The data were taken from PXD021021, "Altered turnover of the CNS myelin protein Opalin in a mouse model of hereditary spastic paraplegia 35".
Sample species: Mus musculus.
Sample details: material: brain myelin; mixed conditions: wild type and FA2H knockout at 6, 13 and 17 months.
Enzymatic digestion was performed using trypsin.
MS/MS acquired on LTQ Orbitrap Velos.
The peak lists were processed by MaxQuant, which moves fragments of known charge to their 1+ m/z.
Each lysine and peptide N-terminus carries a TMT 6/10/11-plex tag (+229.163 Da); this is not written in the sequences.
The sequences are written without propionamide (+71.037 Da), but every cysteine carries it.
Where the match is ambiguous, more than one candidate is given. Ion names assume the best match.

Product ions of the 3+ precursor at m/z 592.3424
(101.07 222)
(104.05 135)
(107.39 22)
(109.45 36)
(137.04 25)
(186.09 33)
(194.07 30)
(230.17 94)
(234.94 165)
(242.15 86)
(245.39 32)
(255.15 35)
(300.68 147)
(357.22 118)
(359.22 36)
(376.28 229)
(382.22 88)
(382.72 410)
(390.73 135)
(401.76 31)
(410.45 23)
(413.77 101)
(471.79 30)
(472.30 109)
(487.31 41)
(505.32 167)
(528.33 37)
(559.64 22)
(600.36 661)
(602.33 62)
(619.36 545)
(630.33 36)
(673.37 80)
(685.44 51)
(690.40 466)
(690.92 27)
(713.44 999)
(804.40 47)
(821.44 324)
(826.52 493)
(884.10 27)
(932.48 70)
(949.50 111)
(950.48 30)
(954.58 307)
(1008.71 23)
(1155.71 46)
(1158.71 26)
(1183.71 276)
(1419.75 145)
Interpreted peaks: 376.28 -> y1, 505.32 -> y2, 619.36 -> y3, 690.40 -> y4, 821.44 -> y5, 949.50 -> y6, 359.22 -> b1, 472.30 -> b2, 600.36 -> b3, 713.44 -> b4, 826.52 -> b5, 954.58 -> b6, 487.31 -> y2-18, 602.33 -> y3-17, 673.37 -> y4-17, 932.48 -> y6-17, 685.44 -> a4, 186.09 -> int AN, 242.15 -> int IQ, 101.07 -> imm(Q), 104.05 -> imm(M), 230.17 -> intact tag
Proposed peptide: EIQLLQMANEK
Estimated probability: 99%
Alternative assignments: -
Elemental formula: C72[13C]8H137N17[15N]2O23S
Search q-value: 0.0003
Protein: TBC1 domain family member 24 (Tbc1d24, Q3UUG6)
Species: Mus musculus
Measured neutral mass: 1774.005 Da
Order not shown by the fragments: none